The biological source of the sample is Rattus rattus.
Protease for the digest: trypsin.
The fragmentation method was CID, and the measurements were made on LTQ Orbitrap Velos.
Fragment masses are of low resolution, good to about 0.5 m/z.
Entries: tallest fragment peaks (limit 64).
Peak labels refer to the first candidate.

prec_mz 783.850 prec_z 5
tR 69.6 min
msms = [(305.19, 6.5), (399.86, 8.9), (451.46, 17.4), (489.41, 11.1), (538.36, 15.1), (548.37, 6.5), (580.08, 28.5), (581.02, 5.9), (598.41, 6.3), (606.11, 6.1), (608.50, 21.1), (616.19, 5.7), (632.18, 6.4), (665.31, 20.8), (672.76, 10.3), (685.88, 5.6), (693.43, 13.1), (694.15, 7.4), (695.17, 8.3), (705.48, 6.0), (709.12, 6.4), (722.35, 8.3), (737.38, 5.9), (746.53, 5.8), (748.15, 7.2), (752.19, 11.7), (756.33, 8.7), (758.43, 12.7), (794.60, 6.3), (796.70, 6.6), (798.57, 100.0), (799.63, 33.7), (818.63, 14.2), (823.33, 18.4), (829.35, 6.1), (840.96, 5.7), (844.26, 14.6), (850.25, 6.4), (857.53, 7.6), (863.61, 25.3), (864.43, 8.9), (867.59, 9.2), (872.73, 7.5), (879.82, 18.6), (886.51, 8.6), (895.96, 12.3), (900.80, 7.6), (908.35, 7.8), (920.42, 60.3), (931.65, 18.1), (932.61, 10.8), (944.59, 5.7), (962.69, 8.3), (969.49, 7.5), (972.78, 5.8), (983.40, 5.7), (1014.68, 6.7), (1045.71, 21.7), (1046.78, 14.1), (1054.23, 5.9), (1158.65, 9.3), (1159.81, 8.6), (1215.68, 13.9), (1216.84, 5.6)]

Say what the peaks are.
- y1, 451.46
- y2, 538.36
- y4, 798.57
- y4²⁺, 399.86
- y5²⁺, 616.19
- y6²⁺, 672.76
- y10²⁺, 872.73
- y18³⁺, 844.26
- b2, 489.41
- b4, 705.48
- b5, 818.63
- b6, 931.65
- b7, 1045.71
- b8, 1158.65
- b8²⁺, 580.08
- b9, 1215.68
- b15²⁺, 879.82
- b16²⁺, 908.35
- b14²⁺ or y9²⁺, 823.33
- y19³⁺ or y10-H2O²⁺, 863.61
- y4+i, 799.63
- b6+i, 932.61
- b7+i, 1046.78
- b9+i, 1216.84

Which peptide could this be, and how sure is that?
(+304.21)-AITDIINIGIGGSDLGPLM(+15.99)VTEALK(+304.21)PYSK(+304.21) [99%]

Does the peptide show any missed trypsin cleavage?
The peptide contains none.

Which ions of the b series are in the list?
b2, b4, b5, b6, b7, b8, b9, b15 and b16.

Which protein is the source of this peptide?
Glucose-6-phosphate isomerase (Gpi, Q6P6V0, Rattus norvegicus), residues 148 to 176.